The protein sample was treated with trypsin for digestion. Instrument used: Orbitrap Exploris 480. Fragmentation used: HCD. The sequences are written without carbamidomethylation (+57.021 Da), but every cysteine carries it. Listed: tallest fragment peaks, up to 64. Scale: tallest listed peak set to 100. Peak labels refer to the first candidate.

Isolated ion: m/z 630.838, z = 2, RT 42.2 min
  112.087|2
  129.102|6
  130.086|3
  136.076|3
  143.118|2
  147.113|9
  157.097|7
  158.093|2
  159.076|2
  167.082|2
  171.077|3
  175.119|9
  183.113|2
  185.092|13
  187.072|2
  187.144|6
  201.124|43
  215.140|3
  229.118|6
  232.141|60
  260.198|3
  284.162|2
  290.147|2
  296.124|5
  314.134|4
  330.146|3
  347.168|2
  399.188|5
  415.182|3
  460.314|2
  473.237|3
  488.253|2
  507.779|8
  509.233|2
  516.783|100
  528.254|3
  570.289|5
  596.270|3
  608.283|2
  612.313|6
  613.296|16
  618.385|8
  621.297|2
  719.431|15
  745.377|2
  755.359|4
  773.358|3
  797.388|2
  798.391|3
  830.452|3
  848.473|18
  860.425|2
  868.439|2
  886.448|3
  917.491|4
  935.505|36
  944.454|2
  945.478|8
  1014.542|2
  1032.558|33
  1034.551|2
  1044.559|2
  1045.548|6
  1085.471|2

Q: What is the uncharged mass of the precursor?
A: First m/z − 1.00728, then × 2: 1259.661 Da.

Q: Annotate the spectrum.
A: y1 147.113; y2 260.198; y4 460.314; y6 618.385; y7 719.431; y8 848.473; y9 935.505; y10 1032.558; y10++ 516.783; b2 229.118; y1-H2O 129.102; y1-NH3 130.086; y9-H2O 917.491; y10-H2O 1014.542; y10-H2O++ 507.779; a2 201.124; int PS-CO 157.097; int TG 159.076; int PS-H2O 167.082; int PS 185.092; int PSE-H2O 296.124; int PSE 314.134; int PSET 415.182

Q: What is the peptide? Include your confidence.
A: DIPSETGTSLIK
Confidence: firm, 99%

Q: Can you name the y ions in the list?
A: y1, y2, y4, y6, y7, y8, y9 and y10.